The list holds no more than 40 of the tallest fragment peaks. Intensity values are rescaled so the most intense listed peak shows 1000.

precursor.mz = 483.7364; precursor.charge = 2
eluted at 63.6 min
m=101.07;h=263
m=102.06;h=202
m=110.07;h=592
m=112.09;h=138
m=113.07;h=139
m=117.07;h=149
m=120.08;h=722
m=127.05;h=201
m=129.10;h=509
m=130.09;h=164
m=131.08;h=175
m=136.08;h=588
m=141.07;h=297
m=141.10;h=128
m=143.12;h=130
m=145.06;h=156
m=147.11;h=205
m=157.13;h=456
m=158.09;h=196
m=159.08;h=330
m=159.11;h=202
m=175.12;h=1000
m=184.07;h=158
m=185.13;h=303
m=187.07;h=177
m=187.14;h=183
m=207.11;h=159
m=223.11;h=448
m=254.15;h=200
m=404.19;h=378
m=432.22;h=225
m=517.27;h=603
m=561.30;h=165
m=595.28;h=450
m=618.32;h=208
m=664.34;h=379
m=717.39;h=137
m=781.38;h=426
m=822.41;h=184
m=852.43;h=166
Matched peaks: y(1) +R at 175.12, y(3) +ND at 404.19, y(4) +L at 517.27, y(5) +F at 664.34, y(7) +GT at 822.41, b(2) +GS at 145.06, y(1)-NH3 at 158.09, b(2)-H2O at 127.05, b(3)-H2O at 184.07, a(2) at 117.07, Imm-R-NH3 at 112.09, Imm-F at 120.08
Match: GSGTFLNDR
Estimated probability: 99%
Other contenders: none found
Elemental formula: C40H63N13O15 | Theoretical neutral mass: 965.4567 Da | Precursor error: +1.6 ppm | Taxon: Bordetella bronchiseptica | Residues the ladder does not order: G1-S2, G3-T4, N7-D8
Probable co-eluting peptide: LASVYGAER, charge 2, m/z 483.26; its peaks: b(2) at 185.13, y(4) at 432.22, y(5) at 595.28, y(7) at 781.38, y(8) at 852.43

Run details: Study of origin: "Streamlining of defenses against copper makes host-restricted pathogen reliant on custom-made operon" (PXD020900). This sample is of Bordetella bronchiseptica origin. Sample details: material: cells; medium: Stainer-Scholte medium. Enzyme: trypsin. The mass spectrometer used for acquisition was Q Exactive.